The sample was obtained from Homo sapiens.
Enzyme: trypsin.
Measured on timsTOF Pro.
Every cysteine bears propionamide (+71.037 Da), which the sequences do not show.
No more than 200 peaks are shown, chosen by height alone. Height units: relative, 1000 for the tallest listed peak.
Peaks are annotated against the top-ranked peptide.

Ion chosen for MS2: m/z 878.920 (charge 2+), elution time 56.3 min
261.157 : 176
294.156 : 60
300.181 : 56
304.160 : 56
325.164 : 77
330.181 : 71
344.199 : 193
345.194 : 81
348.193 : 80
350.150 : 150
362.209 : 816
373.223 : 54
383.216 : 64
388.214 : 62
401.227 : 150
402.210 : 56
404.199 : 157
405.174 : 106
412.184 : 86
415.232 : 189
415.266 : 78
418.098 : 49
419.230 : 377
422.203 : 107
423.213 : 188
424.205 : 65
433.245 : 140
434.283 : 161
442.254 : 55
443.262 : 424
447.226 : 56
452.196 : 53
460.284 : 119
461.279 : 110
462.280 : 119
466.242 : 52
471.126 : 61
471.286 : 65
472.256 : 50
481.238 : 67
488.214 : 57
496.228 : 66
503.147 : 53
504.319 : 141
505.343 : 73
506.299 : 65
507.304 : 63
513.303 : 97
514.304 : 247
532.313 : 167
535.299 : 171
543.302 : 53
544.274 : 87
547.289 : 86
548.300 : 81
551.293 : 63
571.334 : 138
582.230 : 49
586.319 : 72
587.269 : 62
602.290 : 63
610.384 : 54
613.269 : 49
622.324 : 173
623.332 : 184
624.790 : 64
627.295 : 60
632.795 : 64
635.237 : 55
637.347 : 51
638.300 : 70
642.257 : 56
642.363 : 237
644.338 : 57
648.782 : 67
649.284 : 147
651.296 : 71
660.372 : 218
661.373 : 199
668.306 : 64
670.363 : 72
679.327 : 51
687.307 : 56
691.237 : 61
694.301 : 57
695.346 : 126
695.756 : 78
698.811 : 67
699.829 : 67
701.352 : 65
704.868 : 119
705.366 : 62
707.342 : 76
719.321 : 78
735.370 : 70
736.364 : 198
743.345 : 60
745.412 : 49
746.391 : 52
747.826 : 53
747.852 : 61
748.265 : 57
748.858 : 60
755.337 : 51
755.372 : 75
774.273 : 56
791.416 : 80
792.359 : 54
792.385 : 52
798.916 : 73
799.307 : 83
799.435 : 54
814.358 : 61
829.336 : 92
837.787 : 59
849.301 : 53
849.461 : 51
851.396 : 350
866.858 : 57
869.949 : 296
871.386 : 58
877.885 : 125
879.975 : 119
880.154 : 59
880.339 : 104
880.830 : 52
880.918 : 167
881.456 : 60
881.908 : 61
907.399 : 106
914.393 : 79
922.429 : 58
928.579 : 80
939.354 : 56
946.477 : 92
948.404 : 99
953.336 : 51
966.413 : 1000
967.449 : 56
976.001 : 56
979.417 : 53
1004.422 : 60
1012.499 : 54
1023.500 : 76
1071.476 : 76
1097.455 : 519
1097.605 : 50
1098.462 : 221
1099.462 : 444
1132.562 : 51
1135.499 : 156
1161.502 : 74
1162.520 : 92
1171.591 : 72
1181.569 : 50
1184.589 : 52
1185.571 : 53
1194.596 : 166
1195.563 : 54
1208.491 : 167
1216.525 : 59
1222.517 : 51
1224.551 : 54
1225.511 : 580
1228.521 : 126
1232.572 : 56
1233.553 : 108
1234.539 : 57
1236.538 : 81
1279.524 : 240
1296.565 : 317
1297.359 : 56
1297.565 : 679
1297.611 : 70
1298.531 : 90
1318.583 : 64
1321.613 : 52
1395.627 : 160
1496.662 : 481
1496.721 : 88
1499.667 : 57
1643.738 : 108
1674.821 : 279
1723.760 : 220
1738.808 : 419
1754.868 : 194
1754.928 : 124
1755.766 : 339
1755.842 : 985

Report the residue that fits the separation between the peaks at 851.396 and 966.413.
A gap of 115.017 fits aspartate (D), residue mass 115.027.

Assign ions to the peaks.
mz,ion
422.203,y3+
535.299,y4+
622.324,y5+
736.364,y6+
851.396,y7+
966.413,y8+
1097.455,y9+
1225.511,y10+
613.269,y10++
1296.565,y11+
648.782,y11++
1395.627,y12+
1496.662,y13+
1643.738,y14+
261.157,b2+
362.209,b3+
461.279,b4+
532.313,b5+
660.372,b6+
791.416,b7+
1135.499,b10+
1222.517,b11+
404.199,y3-H2O+
405.174,y3-NH3+
948.404,y8-H2O+
1208.491,y10-NH3+
1279.524,y11-NH3+
344.199,b3-H2O+
443.262,b4-H2O+
514.304,b5-H2O+
642.363,b6-H2O+
1004.422,b9-NH3+
1318.583,b12-NH3+
504.319,a5+
330.181,int(FTV-H2O)
348.193,int(FTV)
419.230,int(FTVA)
1098.462,y9+ isotope

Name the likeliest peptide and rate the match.
1) IFTVAQMDDNSIQM(+15.99)K - near certain, 99%

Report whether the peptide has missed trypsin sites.
Count: 0.